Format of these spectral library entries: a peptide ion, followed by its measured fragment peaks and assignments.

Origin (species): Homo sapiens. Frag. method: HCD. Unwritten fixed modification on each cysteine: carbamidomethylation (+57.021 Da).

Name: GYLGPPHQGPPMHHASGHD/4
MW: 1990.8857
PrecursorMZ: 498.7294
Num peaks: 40
110.0717 304 immonium H
127.0870 197 internal-GP-CO
129.0550 56
136.0760 566 immonium Y
155.0815 156 internal-GP
172.9550 133
175.1193 61
193.0973 999 a2
213.9931 95
221.0920 313 b2
235.1197 173 internal-PH
255.0188 158
273.0304 232
276.1664 126
284.0092 158
312.1315 108 y6(2+)
380.6597 108 y7(2+)
454.9829 58
455.9689 122
469.8671 56 y13(3+)
471.9857 55
476.7178 53
486.1967 156 y5
489.0541 108
489.2542 205
489.6543 101
490.2253 109
496.9947 510
502.2184 55 y14(3+)
534.5732 330 y15(3+)
534.7689 93
553.5792 367 y16(3+)
571.7440 147 y11(2+)
591.6080 131
623.2533 188 y6
627.2663 150 y12-NH3(2+)
642.8122 117
704.3035 104 y13(2+)
752.8349 222 y14(2+)
842.3922 112
Conf.: almost certain

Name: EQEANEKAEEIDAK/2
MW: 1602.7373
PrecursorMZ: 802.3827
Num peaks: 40
110.0728 411
129.0674 342
129.1035 619 y1-H2O
130.0874 112 y1-NH3
147.1141 274 y1
173.1302 335
175.1202 338
197.1303 108
201.1252 129 y2-NH3
212.1041 101
218.1522 999 y2
235.1201 263
240.0995 859 b2-H2O
241.0838 156 b2-NH3
258.1108 117 b2
290.1646 774
304.1634 107
308.1753 554
329.1843 335 internal-EKA
333.1801 381 y3
352.1159 112
369.1432 303 b3-H2O
387.2736 126
401.2910 148
432.7323 294
440.1809 105 b4-H2O
446.2663 323 y4
575.3068 103 y5
686.3389 112 y6-H2O
704.3525 267 y6
775.3979 470 y7
793.3739 302 precursor-H2O(2+)
793.8837 359
875.4478 109
962.4929 286
1032.5354 117 y9
1033.5291 143
1129.5399 104 y10-NH3
1146.5760 257 y10
1162.5806 148
Conf.: almost certain